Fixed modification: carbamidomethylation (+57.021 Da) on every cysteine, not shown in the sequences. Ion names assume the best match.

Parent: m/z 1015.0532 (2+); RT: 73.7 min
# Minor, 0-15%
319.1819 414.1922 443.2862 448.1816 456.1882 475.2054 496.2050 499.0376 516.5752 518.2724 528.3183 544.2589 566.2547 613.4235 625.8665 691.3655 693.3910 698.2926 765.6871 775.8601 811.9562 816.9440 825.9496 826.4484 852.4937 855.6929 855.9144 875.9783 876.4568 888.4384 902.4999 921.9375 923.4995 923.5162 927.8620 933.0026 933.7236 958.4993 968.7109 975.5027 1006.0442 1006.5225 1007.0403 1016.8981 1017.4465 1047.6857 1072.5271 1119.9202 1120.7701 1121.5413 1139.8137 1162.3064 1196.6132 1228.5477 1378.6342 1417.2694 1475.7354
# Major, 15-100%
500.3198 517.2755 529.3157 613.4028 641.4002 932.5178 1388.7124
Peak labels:
m/z 500.32: a5
m/z 517.28: y4
m/z 528.32: b5
m/z 613.40: a6
m/z 641.40: b6
m/z 875.98: b17++
m/z 923.52: b18-H2O++
m/z 932.52: b18++
m/z 958.50: y18++
m/z 1006.04: p-H2O++
m/z 1006.52: p-NH3++
m/z 1121.54: y10
m/z 1388.71: y13
Call: IPIGFIPLGETSSLSHTLF
Assignment confidence: good
Elemental formula: C96H149N21O27; Mass error: -0.7 ppm; Share of listed intensity explained: 42%; Bonds covered: 7 of 18; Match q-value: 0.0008; From protein: Acylglycerol kinase, mitochondrial (AGK, Q53H12); Position in protein: 147-165; Taxon: Homo sapiens; Termini: one end was not made by the enzyme

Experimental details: Biological source: Homo sapiens. Sample conditions: strain: FreeStyle 293-F; material: cells; treatment: biotinylated GCGR agonist; dose: 1 µM; time: 10 min. Digest: trypsin.